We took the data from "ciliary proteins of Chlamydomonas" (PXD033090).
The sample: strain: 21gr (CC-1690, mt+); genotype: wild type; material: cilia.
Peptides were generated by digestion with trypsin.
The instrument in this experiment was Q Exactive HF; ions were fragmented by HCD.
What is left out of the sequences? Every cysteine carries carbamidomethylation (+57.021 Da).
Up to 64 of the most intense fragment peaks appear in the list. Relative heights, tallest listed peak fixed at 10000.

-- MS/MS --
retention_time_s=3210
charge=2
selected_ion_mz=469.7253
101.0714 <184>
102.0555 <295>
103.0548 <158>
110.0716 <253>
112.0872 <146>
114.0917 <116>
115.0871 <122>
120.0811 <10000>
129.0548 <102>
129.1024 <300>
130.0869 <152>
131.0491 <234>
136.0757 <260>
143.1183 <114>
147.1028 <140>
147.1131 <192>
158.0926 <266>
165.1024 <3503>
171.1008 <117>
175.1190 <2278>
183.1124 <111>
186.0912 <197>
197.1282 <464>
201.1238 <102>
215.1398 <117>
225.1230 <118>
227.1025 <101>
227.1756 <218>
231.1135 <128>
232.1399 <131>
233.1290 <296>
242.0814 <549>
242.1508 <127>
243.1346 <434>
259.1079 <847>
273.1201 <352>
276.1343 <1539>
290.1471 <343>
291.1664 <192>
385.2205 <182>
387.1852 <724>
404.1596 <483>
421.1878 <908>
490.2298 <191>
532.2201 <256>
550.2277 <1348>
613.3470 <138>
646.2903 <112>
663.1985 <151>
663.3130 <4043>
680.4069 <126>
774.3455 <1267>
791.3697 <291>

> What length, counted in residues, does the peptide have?
7 residues long.

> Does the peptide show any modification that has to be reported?
The answer is no.

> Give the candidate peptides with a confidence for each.
FQLEMDR
P(correct): 99%
Runners-up: none

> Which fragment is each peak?
Q immonium 101.07
E immonium 102.06
R-NH3 immonium 112.09
F immonium 120.08
y1-NH3 158.09
y1 175.12
LE-CO internal 215.14
LE-H2O internal 225.12
QL internal 242.15
LE internal 243.13
b2-NH3 259.11
y2-NH3 273.12
b2 276.13
y2 290.15
y6-H2O(2+) 387.19
y3-NH3 404.16
y3 421.19
y4-H2O 532.22
y4 550.23
y5-NH3 646.29
y5 663.31
y6-NH3 774.35
y6 791.37

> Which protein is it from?
Flagellar-associated protein 172 (FAP172, A0A0A1GYE8), residues 134 to 140; number of other genes with the same peptide: 1.

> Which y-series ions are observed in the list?
y1, y2, y3, y4, y5 and y6.

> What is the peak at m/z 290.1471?
The ion observed at m/z 290.1471 is y2. It represents the last 2 residues (DR), charge 1+.